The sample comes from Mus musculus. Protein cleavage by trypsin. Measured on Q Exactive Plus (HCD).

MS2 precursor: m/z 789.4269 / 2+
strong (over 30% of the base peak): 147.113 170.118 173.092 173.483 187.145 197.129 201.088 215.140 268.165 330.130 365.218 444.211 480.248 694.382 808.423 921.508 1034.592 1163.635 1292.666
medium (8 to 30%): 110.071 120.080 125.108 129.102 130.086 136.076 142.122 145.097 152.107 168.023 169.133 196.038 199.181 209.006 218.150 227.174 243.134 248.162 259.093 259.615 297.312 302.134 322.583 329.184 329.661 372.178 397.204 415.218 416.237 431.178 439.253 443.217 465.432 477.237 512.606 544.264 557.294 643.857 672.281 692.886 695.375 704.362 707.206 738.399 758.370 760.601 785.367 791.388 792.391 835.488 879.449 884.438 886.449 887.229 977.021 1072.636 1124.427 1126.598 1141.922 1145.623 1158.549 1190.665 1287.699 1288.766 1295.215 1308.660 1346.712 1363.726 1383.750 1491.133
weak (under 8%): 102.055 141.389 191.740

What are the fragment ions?
147.113 y(1) | 218.150 y(2) | 365.218 y(3) | 480.248 y(4) | 694.382 y(5) | 808.423 y(6) | 921.508 y(7) | 1034.592 y(8) | 1163.635 y(9) | 1292.666 y(10) | 1363.726 y(11) | 215.140 b(2) | 415.218 b(4) | 544.264 b(5) | 129.102 y(1)-H2O | 130.086 y(1)-NH3 | 791.388 y(6)-NH3 | 1145.623 y(9)-H2O | 197.129 b(2)-H2O | 268.165 b(3)-H2O | 397.204 b(4)-H2O | 187.145 a(2) | 145.097 int(TA-CO) | 173.092 int(TA) | 199.181 int(LL-CO) | 201.088 int(AE) | 227.174 int(LL) | 243.134 int(EL) | 259.093 int(EE) | 302.134 int(TAE) | 329.184 int(NK[hydroxyisobutyryl]) | 330.130 int(AEE) | 372.178 int(EEL) | 431.178 int(TAEE) | 443.217 int(AEEL) | 444.211 int(NK[hydroxyisobutyryl]D) | 477.237 int(K[hydroxyisobutyryl]DF) | 557.294 int(LNK[hydroxyisobutyryl]D) | 102.055 imm. E | 120.080 imm. F

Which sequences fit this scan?
LTAEELLNK[hydroxyisobutyryl]DFAK (very likely)

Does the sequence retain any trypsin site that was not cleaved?
No.

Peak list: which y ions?
y1, y2, y3, y4, y5, y6, y7, y8, y9, y10 and y11.